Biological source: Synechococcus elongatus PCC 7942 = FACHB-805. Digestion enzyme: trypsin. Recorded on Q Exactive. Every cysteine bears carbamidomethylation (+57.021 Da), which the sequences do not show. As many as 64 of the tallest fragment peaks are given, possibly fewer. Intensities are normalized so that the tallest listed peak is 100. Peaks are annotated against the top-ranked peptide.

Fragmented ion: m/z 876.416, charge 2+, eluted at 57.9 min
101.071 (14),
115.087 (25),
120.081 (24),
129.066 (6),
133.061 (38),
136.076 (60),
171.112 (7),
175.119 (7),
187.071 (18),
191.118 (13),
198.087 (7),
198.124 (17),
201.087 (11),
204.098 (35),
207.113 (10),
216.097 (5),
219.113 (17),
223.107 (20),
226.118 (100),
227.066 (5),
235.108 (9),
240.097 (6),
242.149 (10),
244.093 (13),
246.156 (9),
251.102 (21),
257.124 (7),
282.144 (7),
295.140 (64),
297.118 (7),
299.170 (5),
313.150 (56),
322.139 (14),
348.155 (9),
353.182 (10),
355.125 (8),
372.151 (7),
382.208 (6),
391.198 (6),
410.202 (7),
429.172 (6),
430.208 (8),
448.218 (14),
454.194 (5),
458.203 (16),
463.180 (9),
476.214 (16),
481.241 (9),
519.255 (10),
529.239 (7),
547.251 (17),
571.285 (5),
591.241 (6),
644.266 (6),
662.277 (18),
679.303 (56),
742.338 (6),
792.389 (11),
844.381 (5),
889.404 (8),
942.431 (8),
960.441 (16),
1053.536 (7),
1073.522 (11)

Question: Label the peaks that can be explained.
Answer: y1 +N = 133.061, y2 +A = 204.098, y4 +SY = 454.194, y6 +PQ = 679.303, y7 +L = 792.389, b2 +FA = 219.113, b3 +E = 348.155, b4 +D = 463.180, b5 +Q = 591.241, b8 +QGL = 889.404, b9 +A = 960.441, b10 +L = 1073.522, y2-NH3 = 187.071, y6-NH3 = 662.277, b9-H2O = 942.431, a2 = 191.118, internal GLA = 242.149, internal PQS-H2O = 295.140, internal QGL = 299.170, internal PQS = 313.150, internal SYA = 322.139, internal DQQ = 372.151, internal DQQG = 429.172, internal PQSY = 476.214, internal PQSYA = 547.251, Imm-Q = 101.071, Imm-F = 120.081, Imm-Y = 136.076

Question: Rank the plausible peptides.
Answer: FAEDQQGLALPQSYAN (confidence 99%)

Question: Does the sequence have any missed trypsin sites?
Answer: None.

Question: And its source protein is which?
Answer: Phycobiliprotein ApcE (apcE, P28035, Synechococcus sp.), residues 250 to 265.

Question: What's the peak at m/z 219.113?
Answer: m/z 219.113 is labelled b2, which refers to the first 2 residues (FA), charge 1+.

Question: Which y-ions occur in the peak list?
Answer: y1, y2, y4, y6 and y7.